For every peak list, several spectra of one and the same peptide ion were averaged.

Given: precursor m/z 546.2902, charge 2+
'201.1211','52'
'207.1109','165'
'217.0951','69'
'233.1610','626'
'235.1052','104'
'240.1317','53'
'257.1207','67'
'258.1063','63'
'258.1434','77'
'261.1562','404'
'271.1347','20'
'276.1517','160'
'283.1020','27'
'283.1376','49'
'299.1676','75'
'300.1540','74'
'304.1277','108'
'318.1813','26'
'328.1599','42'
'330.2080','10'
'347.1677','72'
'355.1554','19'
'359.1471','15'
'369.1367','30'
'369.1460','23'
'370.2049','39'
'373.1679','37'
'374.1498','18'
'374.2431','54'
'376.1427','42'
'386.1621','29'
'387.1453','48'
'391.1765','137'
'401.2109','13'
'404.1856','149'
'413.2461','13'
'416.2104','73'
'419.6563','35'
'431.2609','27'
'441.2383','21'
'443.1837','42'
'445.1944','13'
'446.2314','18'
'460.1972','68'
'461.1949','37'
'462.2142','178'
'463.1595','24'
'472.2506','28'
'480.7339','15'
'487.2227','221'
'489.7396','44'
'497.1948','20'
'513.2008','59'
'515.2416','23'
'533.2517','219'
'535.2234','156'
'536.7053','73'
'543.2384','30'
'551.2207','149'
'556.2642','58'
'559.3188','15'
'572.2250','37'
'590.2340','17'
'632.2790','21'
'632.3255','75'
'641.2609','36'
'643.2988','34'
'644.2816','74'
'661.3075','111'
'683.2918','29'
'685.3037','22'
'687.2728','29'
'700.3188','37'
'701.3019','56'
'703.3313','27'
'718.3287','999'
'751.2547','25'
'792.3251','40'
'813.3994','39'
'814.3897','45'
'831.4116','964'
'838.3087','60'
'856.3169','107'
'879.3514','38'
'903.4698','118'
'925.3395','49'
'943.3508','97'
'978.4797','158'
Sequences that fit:
#1 LFIGQAADEK | 99%
Chemical formula: C49H78N12O16; Monoisotopic mass: 1090.5659 Da; Order not shown by the fragments: E9-K10
Annotation: {"a2": 233.1610, "int. GQA": 257.1207, "int. AAD": 258.1063, "y2-H2O": 258.1434, "b2": 261.1562, "int. QAA": 271.1347, "y2": 276.1517, "int. IGQ": 299.1676, "int. FIG": 318.1813, "int. GQAA": 328.1599, "int. IGQA": 370.2049, "y3-H2O": 373.1679, "y3-NH3": 374.1498, "b3": 374.2431, "int. QAAD": 386.1621, "int. AADE": 387.1453, "y3": 391.1765, "b4-H2O": 413.2461, "y8^2+": 416.2104, "b4": 431.2609, "y4-NH3": 445.1944, "int. FIGQ": 446.2314, "y4": 462.2142, "y9-H2O^2+": 480.7339, "y9^2+": 489.7396, "y5-H2O": 515.2416, "y5": 533.2517, "b5": 559.3188, "y6-H2O": 643.2988, "y6-NH3": 644.2816, "y6": 661.3075, "y7-H2O": 700.3188, "y7-NH3": 701.3019, "y7": 718.3287, "y8-H2O": 813.3994, "y8-NH3": 814.3897, "y8": 831.4116, "y9": 978.4797}

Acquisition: Origin (species): Zea mays. Fragmentation | CID.